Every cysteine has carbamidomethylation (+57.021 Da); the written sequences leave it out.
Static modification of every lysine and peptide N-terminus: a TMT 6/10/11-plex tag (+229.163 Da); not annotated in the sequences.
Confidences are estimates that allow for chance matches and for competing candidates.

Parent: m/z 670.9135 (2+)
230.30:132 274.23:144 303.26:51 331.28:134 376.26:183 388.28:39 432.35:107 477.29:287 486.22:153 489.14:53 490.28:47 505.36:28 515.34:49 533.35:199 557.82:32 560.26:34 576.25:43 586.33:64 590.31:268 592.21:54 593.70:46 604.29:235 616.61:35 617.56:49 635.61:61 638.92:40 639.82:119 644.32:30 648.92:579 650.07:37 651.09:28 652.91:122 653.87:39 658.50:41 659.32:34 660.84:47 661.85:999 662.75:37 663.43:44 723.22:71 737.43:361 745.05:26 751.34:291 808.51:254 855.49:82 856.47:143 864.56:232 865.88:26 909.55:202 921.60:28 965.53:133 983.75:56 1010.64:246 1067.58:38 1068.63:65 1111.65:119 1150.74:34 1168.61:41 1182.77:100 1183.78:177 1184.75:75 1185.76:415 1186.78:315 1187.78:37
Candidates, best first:
* TTTAFLTK (0.99)
PTMs: only the fixed ones; Calculated monoisotopic mass: 1339.8117 Da; Explained intensity: 52%; Protein match: DNA-directed RNA polymerase I (PAPYR_427, A0ABQ8UVP7); Protein positions: 69-76; Taxon: Paratrimastix pyriformis
Interpreted peaks:
- y1, 376.26
- y2, 477.29
- y3, 590.31
- y4, 737.43
- y5, 808.51
- y6, 909.55
- y7, 1010.64
- b1, 331.28
- b2, 432.35
- b3, 533.35
- b4, 604.29
- b5, 751.34
- b6, 864.56
- b7, 965.53
- b3-H2O, 515.34
- b4-H2O, 586.33
- a1, 303.26
- a3, 505.36
- parent-H2O^2+, 661.85

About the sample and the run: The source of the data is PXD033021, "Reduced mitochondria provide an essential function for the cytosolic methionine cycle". The material is from Paratrimastix pyriformis. Experimental condition: material: cells; tmt channels: differential centrifugation subcellular fractions (LOPIT). Digestion enzyme: trypsin. Peptides were fragmented with CID and the spectra were recorded on Orbitrap Fusion. MS2 resolution: low (0.5 m/z tolerance).